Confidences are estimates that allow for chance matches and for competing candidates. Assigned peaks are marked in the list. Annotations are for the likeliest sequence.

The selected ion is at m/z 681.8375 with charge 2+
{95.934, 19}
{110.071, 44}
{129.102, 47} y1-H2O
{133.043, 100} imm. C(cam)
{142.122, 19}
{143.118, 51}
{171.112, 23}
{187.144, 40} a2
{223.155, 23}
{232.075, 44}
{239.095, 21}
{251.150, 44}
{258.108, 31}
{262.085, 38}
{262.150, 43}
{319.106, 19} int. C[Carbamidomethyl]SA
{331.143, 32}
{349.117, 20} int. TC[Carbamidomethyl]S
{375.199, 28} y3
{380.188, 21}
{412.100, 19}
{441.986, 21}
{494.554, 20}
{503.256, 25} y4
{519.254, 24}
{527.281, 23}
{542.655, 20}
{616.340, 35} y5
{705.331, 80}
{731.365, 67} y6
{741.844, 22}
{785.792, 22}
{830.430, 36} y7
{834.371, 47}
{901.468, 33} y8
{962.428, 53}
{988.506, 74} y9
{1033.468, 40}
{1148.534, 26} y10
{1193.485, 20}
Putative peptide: ITC[Carbamidomethyl]SAVDIQNNK, 99%
PTMs: carbamidomethylation on C3 | Intensity explained: 39% | Backbone bonds with an ion: 8 of 11 | Source protein: Complement component 5 (c5, A0A671TKG8) | Organism: Sparus aurata | Residues the ladder does not order: I1-T2, N10-K12
Probably co-isolated: VAC[Carbamidomethyl]AQEWQESR, charge 2, m/z 682.31; its peaks: b2 171.11, y2 262.15, b3 331.14, y4 519.25, y5 705.33, y6 834.37, y7 962.43, y8 1033.47

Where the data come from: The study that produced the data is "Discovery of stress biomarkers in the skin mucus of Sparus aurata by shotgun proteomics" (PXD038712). The biological material was derived from Sparus aurata. Sample conditions: material: skin mucus; treatment: hypoxia. Protease used: trypsin. MS used: Q Exactive.